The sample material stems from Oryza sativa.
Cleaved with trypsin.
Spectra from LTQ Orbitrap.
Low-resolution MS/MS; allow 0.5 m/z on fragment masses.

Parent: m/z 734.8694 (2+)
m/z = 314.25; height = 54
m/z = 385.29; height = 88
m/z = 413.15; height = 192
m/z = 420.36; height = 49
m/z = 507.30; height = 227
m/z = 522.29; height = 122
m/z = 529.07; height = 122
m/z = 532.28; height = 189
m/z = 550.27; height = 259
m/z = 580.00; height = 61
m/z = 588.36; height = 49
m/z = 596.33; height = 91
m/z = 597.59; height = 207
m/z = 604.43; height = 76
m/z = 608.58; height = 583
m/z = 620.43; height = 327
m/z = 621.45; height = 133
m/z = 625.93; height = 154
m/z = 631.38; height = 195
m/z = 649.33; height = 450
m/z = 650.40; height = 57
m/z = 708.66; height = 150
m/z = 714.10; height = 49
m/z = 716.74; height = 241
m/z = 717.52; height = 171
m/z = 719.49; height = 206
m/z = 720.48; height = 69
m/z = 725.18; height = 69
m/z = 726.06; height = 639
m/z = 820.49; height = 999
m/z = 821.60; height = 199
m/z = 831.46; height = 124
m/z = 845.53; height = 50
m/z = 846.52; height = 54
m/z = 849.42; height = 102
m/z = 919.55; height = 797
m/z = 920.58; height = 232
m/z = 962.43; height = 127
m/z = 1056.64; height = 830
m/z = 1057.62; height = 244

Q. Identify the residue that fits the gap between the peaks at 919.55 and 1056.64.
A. The gap comes to 137.09. The residue that fits is histidine (H), residue mass 137.06.

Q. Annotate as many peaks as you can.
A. y4 = 420.36; y5 = 507.30; y6 = 620.43; y7 = 719.49; y8 = 820.49; y9 = 919.55; y10 = 1056.64; y10++ = 529.07; y11++ = 597.59; y12++ = 625.93; b4 = 413.15; b5 = 550.27; b6 = 649.33; b8 = 849.42; b9 = 962.43; y11-H2O++ = 588.36; b5-H2O = 532.28; b6-H2O = 631.38; b8-H2O = 831.46; a4 = 385.29; a5 = 522.29; precursor-H2O++ = 726.06; y6 M+1 = 621.45; b6 M+1 = 650.40; y7 M+1 = 720.48; y8 M+1 = 821.60; y9 M+1 = 920.58; y10 M+1 = 1057.62

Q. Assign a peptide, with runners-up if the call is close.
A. SMGHHVTVISSSAR [99%]

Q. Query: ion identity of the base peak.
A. The signal at m/z 820.49 corresponds to y8, namely the last 8 residues (TVISSSAR), charge 1+.

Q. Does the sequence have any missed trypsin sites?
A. No missed cleavages.

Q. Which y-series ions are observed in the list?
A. y4, y5, y6, y7, y8, y9, y10, y11 and y12.

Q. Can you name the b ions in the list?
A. b4, b5, b6, b8 and b9.